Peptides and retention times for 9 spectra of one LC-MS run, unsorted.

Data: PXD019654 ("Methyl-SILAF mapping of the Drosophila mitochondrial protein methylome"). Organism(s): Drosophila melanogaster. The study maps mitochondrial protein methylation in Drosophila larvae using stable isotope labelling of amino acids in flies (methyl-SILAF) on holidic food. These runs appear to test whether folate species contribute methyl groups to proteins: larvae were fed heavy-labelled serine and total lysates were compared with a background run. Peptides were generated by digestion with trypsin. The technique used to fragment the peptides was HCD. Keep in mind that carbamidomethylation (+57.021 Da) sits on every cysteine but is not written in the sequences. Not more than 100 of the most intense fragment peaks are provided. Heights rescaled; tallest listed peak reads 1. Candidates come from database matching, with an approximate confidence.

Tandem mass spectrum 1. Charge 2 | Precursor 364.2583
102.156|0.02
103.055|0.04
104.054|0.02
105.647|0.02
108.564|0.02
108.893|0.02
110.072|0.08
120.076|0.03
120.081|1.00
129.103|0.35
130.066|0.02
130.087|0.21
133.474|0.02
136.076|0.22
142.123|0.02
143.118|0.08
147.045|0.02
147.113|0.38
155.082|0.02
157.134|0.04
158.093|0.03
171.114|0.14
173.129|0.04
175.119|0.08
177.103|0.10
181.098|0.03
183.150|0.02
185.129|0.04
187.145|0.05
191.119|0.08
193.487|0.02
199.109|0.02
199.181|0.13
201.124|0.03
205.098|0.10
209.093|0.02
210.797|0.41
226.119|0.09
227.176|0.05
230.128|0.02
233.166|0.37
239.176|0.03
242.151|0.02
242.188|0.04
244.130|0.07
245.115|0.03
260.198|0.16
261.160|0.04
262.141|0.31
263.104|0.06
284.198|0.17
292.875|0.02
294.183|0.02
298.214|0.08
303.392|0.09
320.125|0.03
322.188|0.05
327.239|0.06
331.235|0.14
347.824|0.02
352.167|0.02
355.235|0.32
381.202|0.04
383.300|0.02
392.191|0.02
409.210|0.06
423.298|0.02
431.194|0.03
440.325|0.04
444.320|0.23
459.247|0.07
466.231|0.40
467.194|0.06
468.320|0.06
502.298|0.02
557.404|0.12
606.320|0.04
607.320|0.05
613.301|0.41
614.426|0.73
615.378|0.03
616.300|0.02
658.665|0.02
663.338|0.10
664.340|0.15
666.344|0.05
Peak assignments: y1 +K (147.113); y2 +I (260.198); y3 +A (331.235); y4 +L (444.320); y5 +I (557.404); y6 +G (614.426); b2 +LG (171.114); b3 +I (284.198); b5 +LA (468.320); y1-H2O (129.103); y1-NH3 (130.087); y2-H2O (242.188); a2 (143.118); a5 (440.325); internal ILA (298.214); internal GILA (355.235)
First choice: LGILAIK
Conf.: secure, 99%
RT: 97.3 min

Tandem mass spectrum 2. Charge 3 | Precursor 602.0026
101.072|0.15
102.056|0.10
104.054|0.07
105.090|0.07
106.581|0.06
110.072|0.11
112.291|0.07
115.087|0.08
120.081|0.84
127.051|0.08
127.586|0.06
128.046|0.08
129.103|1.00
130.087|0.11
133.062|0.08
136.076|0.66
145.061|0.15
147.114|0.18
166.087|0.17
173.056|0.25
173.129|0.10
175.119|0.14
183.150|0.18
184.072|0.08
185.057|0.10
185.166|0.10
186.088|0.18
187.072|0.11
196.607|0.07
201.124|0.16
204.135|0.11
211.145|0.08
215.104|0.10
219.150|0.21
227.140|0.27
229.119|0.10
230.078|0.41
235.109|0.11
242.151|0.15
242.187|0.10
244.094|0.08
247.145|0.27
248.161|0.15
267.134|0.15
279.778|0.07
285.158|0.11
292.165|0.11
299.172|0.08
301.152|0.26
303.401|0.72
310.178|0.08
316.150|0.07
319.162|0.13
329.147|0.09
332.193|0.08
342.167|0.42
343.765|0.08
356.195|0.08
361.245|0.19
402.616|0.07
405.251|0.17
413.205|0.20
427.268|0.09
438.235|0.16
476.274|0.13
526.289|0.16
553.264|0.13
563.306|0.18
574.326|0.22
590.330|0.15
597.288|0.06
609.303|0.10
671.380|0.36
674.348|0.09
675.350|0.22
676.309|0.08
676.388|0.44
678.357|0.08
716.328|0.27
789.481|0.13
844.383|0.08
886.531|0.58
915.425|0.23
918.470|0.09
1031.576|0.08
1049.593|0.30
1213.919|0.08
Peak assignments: y1 +K (147.114); y2 +T (248.161); y3 +L (361.245); y4 +D (476.274); y5 +S (563.306); y6 +L (676.388); y7 +L (789.481); y8 +P (886.531); y9 +Y (1049.593); b2 +N[Deamidated]G (173.056); b3 +G (230.078); b4 +V (329.147); b9 (918.470); y1-H2O (129.103); y1-NH3 (130.087); y9-H2O (1031.576); b7-H2O (609.303); a2 (145.061); a4 (301.152); internal VGQ (285.158); internal GQL (299.172); internal LSD (316.150); internal LKY (405.251); internal GQLK (427.268); internal PLLSD (526.289); immonium Q (101.072); immonium Y (136.076)
First choice: N[Deamidated]GGVGQLKYPLLSDLTK
Conf.: secure, 98%
RT: 127.2 min

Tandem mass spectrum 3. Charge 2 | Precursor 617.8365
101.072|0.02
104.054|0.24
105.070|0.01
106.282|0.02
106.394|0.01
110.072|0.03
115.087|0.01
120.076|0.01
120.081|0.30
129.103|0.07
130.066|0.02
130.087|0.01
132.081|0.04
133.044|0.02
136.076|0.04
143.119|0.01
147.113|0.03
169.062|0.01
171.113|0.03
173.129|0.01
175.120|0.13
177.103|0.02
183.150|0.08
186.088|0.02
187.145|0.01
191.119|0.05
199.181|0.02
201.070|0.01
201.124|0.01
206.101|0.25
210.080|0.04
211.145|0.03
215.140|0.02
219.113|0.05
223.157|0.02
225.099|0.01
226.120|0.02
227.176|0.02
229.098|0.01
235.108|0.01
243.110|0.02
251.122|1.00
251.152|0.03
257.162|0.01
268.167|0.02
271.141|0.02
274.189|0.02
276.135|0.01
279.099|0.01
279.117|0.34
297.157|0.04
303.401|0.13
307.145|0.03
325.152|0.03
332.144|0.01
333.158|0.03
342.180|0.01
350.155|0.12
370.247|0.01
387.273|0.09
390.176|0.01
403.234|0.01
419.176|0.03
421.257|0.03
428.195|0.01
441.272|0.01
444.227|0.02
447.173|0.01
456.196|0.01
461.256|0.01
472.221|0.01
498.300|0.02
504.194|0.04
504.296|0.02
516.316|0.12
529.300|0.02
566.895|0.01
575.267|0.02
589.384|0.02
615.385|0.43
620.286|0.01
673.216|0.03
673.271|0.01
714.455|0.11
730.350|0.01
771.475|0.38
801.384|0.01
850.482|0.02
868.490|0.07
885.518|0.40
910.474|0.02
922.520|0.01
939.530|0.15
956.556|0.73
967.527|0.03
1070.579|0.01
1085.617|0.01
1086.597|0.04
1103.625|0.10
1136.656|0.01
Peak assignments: y1 +R (175.120); y2 +V (274.189); y3 +L (387.273); y4 +E (516.316); y5 +V (615.385); y6 +V (714.455); y7 +G (771.475); y8 +N (885.518); y9 +A (956.556); y10 +F (1103.625); b2 +MF (279.117); b3 +A (350.155); b6 +NGV (620.286); y2-NH3 (257.162); y3-NH3 (370.247); y4-H2O (498.300); y8-NH3 (868.490); y9-NH3 (939.530); y10-H2O (1085.617); y10-NH3 (1086.597); b3-H2O (332.144); b4-NH3 (447.173); b5-NH3 (504.194); a2 (251.122); internal AN (186.088); internal FA-CO (191.119); internal FA (219.113); internal ANG (243.110); internal NGV (271.141); internal FAN (333.158); internal ANGV (342.180); internal FANG (390.176); internal VVEL (441.272); immonium M (104.054); immonium F (120.081)
First choice: MFANGVVELVR
Conf.: secure, 99%
RT: 112.1 min

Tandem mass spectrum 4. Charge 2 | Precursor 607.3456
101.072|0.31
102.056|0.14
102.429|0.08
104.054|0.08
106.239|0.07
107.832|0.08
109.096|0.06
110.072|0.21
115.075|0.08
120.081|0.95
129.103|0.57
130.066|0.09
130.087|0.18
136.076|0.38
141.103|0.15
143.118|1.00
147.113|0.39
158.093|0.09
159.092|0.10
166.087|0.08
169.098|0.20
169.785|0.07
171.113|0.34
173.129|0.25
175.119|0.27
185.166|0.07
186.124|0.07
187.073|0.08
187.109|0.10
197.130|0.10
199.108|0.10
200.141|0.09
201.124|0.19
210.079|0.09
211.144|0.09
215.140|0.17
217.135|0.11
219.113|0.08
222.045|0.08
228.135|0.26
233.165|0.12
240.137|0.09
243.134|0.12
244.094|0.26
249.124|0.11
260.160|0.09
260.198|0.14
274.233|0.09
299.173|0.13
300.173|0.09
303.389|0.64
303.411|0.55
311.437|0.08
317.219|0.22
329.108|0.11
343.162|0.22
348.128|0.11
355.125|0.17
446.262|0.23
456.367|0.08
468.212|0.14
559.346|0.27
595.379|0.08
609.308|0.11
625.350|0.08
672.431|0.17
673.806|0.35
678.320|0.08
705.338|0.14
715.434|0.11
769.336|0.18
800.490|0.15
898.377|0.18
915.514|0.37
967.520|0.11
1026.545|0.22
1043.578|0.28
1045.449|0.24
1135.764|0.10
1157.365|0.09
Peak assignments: y1 +K (147.113); y2 +L (260.198); y3 +G (317.219); y4 +E (446.262); y5 +L (559.346); y6 +L (672.431); y7 +Q (800.490); y8 +D (915.514); y9 +Q (1043.578); b2 +AV (171.113); b3 +Q (299.173); y1-H2O (129.103); y1-NH3 (130.087); y9-NH3 (1026.545); a2 (143.118); internal VQD (343.162); immonium Q (101.072); immonium E (102.056)
First choice: AVQDQLLEGLK
Conf.: secure, 99%
RT: 104.5 min

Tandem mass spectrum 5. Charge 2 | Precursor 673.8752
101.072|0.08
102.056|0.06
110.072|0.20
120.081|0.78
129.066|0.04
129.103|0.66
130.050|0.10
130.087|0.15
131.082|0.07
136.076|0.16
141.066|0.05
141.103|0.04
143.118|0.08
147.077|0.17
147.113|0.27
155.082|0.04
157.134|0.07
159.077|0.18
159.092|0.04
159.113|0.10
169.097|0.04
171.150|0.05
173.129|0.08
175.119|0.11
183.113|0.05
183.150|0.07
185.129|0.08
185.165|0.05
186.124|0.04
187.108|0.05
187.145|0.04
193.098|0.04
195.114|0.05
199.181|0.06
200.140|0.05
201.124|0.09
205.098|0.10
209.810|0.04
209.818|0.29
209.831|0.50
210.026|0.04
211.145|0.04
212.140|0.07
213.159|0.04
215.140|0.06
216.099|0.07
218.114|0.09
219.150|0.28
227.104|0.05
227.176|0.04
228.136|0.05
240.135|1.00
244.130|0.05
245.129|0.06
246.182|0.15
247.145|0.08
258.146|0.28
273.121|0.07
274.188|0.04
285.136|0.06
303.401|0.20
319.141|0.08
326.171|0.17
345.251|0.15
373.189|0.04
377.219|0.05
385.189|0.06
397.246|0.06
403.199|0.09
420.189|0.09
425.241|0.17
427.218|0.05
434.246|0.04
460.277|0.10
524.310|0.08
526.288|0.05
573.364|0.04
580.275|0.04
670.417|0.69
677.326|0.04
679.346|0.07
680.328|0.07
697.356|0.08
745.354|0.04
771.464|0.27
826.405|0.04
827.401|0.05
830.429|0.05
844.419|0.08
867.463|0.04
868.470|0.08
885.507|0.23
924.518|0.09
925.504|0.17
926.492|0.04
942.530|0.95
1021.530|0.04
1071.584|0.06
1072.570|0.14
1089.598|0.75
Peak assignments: y1 +K (147.113); y2 +V (246.182); y3 +V (345.251); y4 +D (460.277); y5 +L (573.364); y6 +P (670.417); y7 +T (771.464); y8 +N (885.507); y9 +G (942.530); y10 +F (1089.598); b2 +AS (159.077); b3 +V (258.146); b7 (677.326); y1-H2O (129.103); y1-NH3 (130.087); y9-H2O (924.518); y9-NH3 (925.504); y10-H2O (1071.584); y10-NH3 (1072.570); b2-H2O (141.066); b3-H2O (240.135); a2 (131.082); internal SV-CO (159.113); internal SV-H2O (169.097); internal PL-CO (183.150); internal SV (187.108); internal FG (205.098); internal PL (211.145); internal NT (216.099); internal VF-CO (219.150); internal VF (247.145); internal GNT (273.121); internal FGN (319.141); internal PLD (326.171); internal FGNT (420.189); internal PLDV (425.241); internal TPLD (427.218); internal PLDVV (524.310); immonium F (120.081)
First choice: ASVFGNTPLDVVK
Conf.: secure, 99%
RT: 111.5 min

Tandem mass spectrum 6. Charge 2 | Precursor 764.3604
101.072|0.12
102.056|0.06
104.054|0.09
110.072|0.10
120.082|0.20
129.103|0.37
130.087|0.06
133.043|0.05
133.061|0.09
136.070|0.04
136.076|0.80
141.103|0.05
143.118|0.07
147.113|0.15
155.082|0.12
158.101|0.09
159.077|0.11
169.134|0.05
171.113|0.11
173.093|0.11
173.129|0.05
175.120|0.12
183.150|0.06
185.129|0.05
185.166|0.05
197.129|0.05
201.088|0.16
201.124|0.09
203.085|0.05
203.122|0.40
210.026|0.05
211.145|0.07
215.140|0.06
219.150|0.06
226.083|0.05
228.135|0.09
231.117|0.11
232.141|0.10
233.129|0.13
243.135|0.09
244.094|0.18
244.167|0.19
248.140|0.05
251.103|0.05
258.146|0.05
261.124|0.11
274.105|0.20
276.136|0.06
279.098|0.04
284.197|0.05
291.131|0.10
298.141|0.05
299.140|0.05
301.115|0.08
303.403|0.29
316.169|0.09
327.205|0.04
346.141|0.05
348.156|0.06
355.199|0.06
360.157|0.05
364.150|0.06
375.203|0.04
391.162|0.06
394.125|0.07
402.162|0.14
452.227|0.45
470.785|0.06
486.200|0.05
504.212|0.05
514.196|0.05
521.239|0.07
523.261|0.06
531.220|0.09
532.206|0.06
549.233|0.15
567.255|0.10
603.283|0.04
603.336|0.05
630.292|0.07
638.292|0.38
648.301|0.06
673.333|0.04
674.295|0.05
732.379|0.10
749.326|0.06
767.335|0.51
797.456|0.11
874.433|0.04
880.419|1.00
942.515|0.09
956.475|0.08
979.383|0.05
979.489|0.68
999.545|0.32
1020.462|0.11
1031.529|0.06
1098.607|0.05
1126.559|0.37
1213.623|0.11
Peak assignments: y1 +R (175.120); y2 +G (232.141); y4 +GY (452.227); y5 +N[Deamidated] (567.255); y6 +A (638.292); y7 +E (767.335); y8 +L (880.419); y9 +V (979.489); y10 +F (1126.559); b2 +TG (159.077); b3 +D (274.105); b4 +Q (402.162); b5 +F (549.233); b6 +V (648.301); y7-H2O (749.326); b5-H2O (531.220); b5-NH3 (532.206); b6-H2O (630.292); a5 (521.239); internal EA-CO (173.093); internal EA (201.088); internal LE-CO (215.140); internal LE (243.135); internal DQ (244.094); internal QF-CO (248.140); internal QF (276.136); internal GDQ (301.115); internal QFV (375.203); internal DQF (391.162); immonium Q (101.072); immonium E (102.056); immonium F (120.082); immonium Y (136.076)
First choice: TGDQFVLEAN[Deamidated]GYGR
Conf.: secure, 99%
RT: 96.6 min

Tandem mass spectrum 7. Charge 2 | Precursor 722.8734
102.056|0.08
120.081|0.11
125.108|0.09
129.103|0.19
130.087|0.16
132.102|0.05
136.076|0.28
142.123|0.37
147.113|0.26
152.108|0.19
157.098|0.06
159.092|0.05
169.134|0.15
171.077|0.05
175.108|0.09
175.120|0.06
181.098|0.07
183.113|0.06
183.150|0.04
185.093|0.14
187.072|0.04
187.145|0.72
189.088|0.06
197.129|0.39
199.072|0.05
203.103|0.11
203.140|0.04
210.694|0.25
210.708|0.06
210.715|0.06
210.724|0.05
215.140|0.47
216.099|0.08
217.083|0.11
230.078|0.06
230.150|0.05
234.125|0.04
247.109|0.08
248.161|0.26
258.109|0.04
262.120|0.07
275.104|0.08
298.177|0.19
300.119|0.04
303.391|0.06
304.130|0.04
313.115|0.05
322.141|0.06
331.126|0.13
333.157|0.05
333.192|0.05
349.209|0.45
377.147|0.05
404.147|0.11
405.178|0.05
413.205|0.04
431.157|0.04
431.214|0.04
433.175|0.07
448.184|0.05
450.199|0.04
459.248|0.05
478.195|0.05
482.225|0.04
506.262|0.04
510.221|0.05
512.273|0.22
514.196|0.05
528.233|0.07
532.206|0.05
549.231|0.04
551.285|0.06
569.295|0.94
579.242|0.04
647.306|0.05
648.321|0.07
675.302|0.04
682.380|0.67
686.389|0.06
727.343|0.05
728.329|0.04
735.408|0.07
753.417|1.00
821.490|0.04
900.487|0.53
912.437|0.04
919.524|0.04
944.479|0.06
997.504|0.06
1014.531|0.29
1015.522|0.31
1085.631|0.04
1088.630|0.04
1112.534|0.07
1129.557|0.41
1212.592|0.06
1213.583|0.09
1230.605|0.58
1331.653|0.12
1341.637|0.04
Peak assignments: y1 +K (147.113); y2 +T (248.161); y3 +T (349.209); y4 +Y (512.273); y5 +G (569.295); y6 +L (682.380); y7 +A (753.417); y8 +F (900.487); y9 +N (1014.531); y10 +N[Deamidated] (1129.557); y11 +T (1230.605); y12 +T (1331.653); b2 +LT (215.140); b4 +TN[Deamidated] (431.214); y1-H2O (129.103); y1-NH3 (130.087); y2-H2O (230.150); y5-H2O (551.285); y7-H2O (735.408); y9-NH3 (997.504); y10-NH3 (1112.534); y11-H2O (1212.592); y11-NH3 (1213.583); b2-H2O (197.129); b3-H2O (298.177); b4-H2O (413.205); b5-NH3 (528.233); b6-NH3 (675.302); a2 (187.145); internal TT-CO (175.108); internal TT-H2O (185.093); internal TN[Deamidated]-CO (189.088); internal TN[Deamidated]-H2O (199.072); internal TT (203.103); internal TN[Deamidated] (217.083); internal N[Deamidated]N (230.078); internal NF-CO (234.125); internal NF (262.120); internal GYT-H2O (304.130); internal TN[Deamidated]N-H2O (313.115); internal GYT (322.141); internal TN[Deamidated]N (331.126); internal NFA (333.157); internal N[Deamidated]NF (377.147); internal N[Deamidated]NFA (448.184); internal TN[Deamidated]NF (478.195); immonium F (120.081); immonium Y (136.076)
First choice: LTTN[Deamidated]NFALGYTTK
Conf.: secure, 98%
RT: 95.8 min

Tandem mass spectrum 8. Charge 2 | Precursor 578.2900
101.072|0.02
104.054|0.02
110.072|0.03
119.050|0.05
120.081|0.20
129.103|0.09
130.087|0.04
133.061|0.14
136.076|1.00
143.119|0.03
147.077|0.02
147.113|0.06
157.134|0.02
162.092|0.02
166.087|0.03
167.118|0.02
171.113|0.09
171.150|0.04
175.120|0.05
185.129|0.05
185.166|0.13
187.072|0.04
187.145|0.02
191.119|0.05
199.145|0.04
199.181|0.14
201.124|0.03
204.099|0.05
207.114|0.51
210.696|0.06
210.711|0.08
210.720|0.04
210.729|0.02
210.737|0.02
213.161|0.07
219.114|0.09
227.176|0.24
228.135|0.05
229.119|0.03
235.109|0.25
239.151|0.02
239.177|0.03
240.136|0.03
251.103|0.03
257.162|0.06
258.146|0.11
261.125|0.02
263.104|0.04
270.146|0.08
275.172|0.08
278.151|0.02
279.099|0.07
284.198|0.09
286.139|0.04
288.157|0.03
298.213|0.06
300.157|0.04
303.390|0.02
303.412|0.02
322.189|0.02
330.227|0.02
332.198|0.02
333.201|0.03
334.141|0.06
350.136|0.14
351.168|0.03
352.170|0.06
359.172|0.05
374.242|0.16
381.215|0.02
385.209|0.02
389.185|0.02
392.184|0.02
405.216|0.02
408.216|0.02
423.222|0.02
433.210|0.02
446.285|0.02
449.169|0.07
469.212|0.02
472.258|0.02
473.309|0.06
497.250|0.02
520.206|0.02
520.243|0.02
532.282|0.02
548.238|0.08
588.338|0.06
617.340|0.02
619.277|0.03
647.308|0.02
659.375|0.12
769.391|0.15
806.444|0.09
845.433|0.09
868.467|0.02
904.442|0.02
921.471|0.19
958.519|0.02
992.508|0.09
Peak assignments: y1 +K (147.113); y2 +Q (275.172); y3 +V (374.242); y4 +V (473.309); y5 +D (588.338); y6 +A (659.375); y7 +F (806.444); y8 +D (921.471); y9 +A (992.508); b2 +YA (235.109); b3 +D (350.136); y1-H2O (129.103); y1-NH3 (130.087); y2-H2O (257.162); y2-NH3 (258.146); y8-NH3 (904.442); a2 (207.114); internal VV-CO (171.150); internal AD (187.072); internal FA-CO (191.119); internal VV (199.145); internal FA (219.114); internal VQ (228.135); internal DF (263.104); internal ADV (286.139); internal ADF (334.141); internal ADVV (385.209); internal FADV (433.210); internal DFAD (449.169); immonium Q (101.072); immonium F (120.081); immonium Y (136.076)
First choice: YADFADVVQK
Conf.: secure, 99%
RT: 88.4 min

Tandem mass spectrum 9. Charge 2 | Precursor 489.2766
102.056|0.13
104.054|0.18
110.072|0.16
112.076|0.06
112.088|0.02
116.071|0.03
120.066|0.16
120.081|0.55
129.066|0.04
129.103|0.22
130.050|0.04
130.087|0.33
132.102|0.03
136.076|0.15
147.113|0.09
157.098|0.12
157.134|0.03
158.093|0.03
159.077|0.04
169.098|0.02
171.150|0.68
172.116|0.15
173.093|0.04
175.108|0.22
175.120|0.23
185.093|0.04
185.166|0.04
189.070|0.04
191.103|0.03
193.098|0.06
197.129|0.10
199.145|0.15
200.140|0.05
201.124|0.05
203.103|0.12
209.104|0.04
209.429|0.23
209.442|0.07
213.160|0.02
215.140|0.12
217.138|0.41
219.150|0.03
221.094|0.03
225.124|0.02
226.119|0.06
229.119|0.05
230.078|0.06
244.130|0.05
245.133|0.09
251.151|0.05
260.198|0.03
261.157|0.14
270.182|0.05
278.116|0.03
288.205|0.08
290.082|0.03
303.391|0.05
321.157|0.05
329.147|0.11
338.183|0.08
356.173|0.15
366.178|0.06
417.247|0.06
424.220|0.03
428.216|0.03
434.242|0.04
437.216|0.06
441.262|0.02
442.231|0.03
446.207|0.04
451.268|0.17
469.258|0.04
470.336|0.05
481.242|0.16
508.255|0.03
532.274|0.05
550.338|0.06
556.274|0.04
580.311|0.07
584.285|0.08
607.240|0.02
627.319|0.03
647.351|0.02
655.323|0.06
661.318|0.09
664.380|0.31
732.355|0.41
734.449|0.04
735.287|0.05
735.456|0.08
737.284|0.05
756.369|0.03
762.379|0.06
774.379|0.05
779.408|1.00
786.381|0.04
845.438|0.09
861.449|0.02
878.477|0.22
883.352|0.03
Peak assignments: y1 +R (175.120); y2 +Y (338.183); y3 +L (451.268); y4 +V (550.338); y5 +N (664.380); y6 +D (779.408); y7 +V (878.477); b2 +VV (199.145); b4 +DN (428.216); y1-NH3 (158.093); y2-NH3 (321.157); y3-NH3 (434.242); y5-NH3 (647.351); y6-NH3 (762.379); y7-NH3 (861.449); a2 (171.150); internal VDN (329.147); internal DNVL (442.231); immonium R-NH3 (112.088); immonium Y (136.076)
First choice: VVDNVLYR
Conf.: secure, 99%
RT: 73.3 min